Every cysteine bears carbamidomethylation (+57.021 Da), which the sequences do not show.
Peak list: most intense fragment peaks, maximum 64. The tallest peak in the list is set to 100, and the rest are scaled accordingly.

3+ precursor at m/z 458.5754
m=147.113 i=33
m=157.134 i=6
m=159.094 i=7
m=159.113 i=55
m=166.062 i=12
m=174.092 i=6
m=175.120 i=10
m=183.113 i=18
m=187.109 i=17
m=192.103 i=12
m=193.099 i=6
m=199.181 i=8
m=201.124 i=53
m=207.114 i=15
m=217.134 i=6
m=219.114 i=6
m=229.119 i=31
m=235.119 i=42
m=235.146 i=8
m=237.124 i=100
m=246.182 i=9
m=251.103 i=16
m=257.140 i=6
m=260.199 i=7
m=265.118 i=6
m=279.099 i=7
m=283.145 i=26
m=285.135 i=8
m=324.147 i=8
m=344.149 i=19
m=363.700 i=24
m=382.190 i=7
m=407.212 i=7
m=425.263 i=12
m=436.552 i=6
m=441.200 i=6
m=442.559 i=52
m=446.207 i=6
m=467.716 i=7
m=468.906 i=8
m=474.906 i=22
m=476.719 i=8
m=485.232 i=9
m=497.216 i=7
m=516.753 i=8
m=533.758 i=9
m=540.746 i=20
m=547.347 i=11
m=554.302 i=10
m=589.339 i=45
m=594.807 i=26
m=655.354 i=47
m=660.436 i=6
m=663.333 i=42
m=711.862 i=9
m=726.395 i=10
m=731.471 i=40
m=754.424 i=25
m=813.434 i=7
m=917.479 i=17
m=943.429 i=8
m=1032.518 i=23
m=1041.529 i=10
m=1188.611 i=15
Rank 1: LDLDYVTEHIR, very high
Modified residues: none; Formula: C61H96N16O20; Calculated monoisotopic mass: 1372.6987 Da; Cleavages seen: 8 of 10; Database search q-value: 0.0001
Annotated peaks: y1 = 175.120, y3 = 425.263, y4 = 554.302, y5 = 655.354, y6 = 754.424, y7 = 917.479, y8 = 1032.518, y8²⁺ = 516.753, b2 = 229.119, a2 = 201.124, int. DLD = 344.149

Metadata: Experimental condition: organism: Plasmodium falciparum; strain: NF54; extract: streptavidin pull-down of biotinylated proteins; method: nanoLC-MS/MS Orbitrap Exploris 480 DDA positive mode. Peptides were generated by digestion with trypsin. The technique used to fragment the peptides was HCD.